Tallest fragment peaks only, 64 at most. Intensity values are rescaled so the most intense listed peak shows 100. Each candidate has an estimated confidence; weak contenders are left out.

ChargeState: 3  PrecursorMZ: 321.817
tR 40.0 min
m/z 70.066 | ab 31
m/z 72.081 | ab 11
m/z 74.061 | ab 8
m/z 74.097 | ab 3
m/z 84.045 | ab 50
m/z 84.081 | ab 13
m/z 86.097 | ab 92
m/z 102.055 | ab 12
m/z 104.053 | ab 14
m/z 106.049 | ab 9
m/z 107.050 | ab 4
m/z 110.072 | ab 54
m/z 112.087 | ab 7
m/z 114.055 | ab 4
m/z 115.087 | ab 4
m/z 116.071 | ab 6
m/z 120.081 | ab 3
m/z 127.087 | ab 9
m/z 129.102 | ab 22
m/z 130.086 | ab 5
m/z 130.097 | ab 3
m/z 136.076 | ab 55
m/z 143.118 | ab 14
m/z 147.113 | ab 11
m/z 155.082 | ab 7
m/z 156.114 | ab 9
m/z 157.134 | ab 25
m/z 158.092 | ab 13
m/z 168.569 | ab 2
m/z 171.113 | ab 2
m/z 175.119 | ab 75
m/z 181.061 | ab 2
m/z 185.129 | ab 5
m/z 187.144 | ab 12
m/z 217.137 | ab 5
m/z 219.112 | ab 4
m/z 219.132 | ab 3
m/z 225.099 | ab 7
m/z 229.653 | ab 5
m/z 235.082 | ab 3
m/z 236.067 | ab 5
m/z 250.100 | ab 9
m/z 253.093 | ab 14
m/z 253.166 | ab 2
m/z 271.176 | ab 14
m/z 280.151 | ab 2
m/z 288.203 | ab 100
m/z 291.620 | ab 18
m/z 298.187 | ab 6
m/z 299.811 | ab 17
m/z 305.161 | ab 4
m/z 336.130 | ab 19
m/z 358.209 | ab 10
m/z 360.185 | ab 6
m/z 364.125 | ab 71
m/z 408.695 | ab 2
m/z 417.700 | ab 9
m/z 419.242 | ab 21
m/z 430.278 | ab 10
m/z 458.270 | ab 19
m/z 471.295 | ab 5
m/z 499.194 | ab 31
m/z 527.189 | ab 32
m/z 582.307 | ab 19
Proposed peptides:
1. EDHYMLR 0.99
Modified residues: none; Chemical formula: C41H62N12O13S; Calculated monoisotopic mass: 962.4280 Da; Matched intensity: 62%; Bond coverage: 6 of 6; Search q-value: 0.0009; Protein match: Integrin beta-4 (Itgb4, A2A863); Taxon: Mus musculus; Observed mass: 962.429 Da
Peak assignments:
m/z 70.066 | ab 31 | ann ?
m/z 72.081 | ab 11 | ann ?
m/z 74.061 | ab 8 | ann ?
m/z 74.097 | ab 3 | ann ?
m/z 84.045 | ab 50 | ann immonium E-H2O
m/z 84.081 | ab 13 | ann ?
m/z 86.097 | ab 92 | ann immonium L/I
m/z 102.055 | ab 12 | ann a1
m/z 104.053 | ab 14 | ann immonium M
m/z 106.049 | ab 9 | ann ?
m/z 107.050 | ab 4 | ann ?
m/z 110.072 | ab 54 | ann immonium H
m/z 112.087 | ab 7 | ann immonium R-NH3
m/z 114.055 | ab 4 | ann ?
m/z 115.087 | ab 4 | ann ?
m/z 116.071 | ab 6 | ann ?
m/z 120.081 | ab 3 | ann ?
m/z 127.087 | ab 9 | ann ?
m/z 129.102 | ab 22 | ann ?
m/z 130.086 | ab 5 | ann ?
m/z 130.097 | ab 3 | ann ?
m/z 136.076 | ab 55 | ann immonium Y
m/z 143.118 | ab 14 | ann ?
m/z 147.113 | ab 11 | ann ?
m/z 155.082 | ab 7 | ann ?
m/z 156.114 | ab 9 | ann ?
m/z 157.134 | ab 25 | ann ?
m/z 158.092 | ab 13 | ann y1-NH3
m/z 168.569 | ab 2 | ann ?
m/z 171.113 | ab 2 | ann ?
m/z 175.119 | ab 75 | ann y1
m/z 181.061 | ab 2 | ann ?
m/z 185.129 | ab 5 | ann ?
m/z 187.144 | ab 12 | ann ?
m/z 217.137 | ab 5 | ann ?
m/z 219.112 | ab 4 | ann ?
m/z 219.132 | ab 3 | ann ?
m/z 225.099 | ab 7 | ann int(DH-CO)
m/z 229.653 | ab 5 | ann ?
m/z 235.082 | ab 3 | ann ?
m/z 236.067 | ab 5 | ann ?
m/z 250.100 | ab 9 | ann ?
m/z 253.093 | ab 14 | ann int(DH)
m/z 253.166 | ab 2 | ann ?
m/z 271.176 | ab 14 | ann y2-NH3
m/z 280.151 | ab 2 | ann ?
m/z 288.203 | ab 100 | ann y2
m/z 291.620 | ab 18 | ann ?
m/z 298.187 | ab 6 | ann ?
m/z 299.811 | ab 17 | ann ?
m/z 305.161 | ab 4 | ann ?
m/z 336.130 | ab 19 | ann ?
m/z 358.209 | ab 10 | ann ?
m/z 360.185 | ab 6 | ann y5²⁺
m/z 364.125 | ab 71 | ann b3-H2O
m/z 408.695 | ab 2 | ann y6-H2O²⁺
m/z 417.700 | ab 9 | ann y6²⁺
m/z 419.242 | ab 21 | ann y3
m/z 430.278 | ab 10 | ann ?
m/z 458.270 | ab 19 | ann ?
m/z 471.295 | ab 5 | ann ?
m/z 499.194 | ab 31 | ann ?
m/z 527.189 | ab 32 | ann b4-H2O
m/z 582.307 | ab 19 | ann y4

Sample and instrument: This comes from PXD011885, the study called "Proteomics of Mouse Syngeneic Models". Organism(s): Mus musculus. The peptides come from proteins digested with trypsin. Note that the data were acquired on Q Exactive with HCD fragmentation.